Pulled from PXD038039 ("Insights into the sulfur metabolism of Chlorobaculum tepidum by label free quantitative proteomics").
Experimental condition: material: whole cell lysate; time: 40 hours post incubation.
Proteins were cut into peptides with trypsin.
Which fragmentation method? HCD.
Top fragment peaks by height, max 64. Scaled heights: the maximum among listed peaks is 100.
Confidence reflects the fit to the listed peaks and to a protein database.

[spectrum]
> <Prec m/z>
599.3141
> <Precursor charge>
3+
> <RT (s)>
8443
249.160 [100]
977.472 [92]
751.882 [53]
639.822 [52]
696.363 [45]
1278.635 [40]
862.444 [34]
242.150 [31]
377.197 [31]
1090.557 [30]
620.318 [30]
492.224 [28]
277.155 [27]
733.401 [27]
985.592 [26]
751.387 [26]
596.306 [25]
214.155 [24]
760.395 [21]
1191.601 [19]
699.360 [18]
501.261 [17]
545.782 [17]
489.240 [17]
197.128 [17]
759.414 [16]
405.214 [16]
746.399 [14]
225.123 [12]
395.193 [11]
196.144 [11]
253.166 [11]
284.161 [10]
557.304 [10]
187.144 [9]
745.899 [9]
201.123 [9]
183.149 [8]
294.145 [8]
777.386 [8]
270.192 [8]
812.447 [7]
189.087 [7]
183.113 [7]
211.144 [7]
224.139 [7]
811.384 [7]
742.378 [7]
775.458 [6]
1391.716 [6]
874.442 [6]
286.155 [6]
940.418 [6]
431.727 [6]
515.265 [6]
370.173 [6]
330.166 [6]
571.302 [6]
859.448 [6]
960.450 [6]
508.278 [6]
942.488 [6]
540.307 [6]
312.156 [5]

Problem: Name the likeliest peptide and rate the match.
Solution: YLQLSTIDELKDMAR
Probability correct: 99%
Not ruled out: n/a

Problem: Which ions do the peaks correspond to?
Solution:
183.11: int. LS-H2O
189.09: int. ST
201.12: int. LS
214.16: int. LQ-CO
242.15: int. LQ
249.16: a2
277.16: b2
312.16: int. TID-H2O
330.17: int. TID
377.20: y3
405.21: b3
431.73: y7^2
489.24: y8^2
492.22: y4
545.78: y9^2
596.31: y10^2
620.32: y5
639.82: y11^2
696.36: y12^2
733.40: y6
751.39: y13-H2O^2
751.88: y13-NH3^2
760.40: y13^2
862.44: y7
960.45: y8-NH3
977.47: y8
1090.56: y9
1191.60: y10
1278.64: y11
1391.72: y12
Apparently also in the isolation window: LRPGM[Oxidation]QIPLSELVTVK, 3+, precursor 599.68. Ions: b2 270.19, b5 571.30, b6 699.36, y7 775.46, b7 812.45, y9 985.59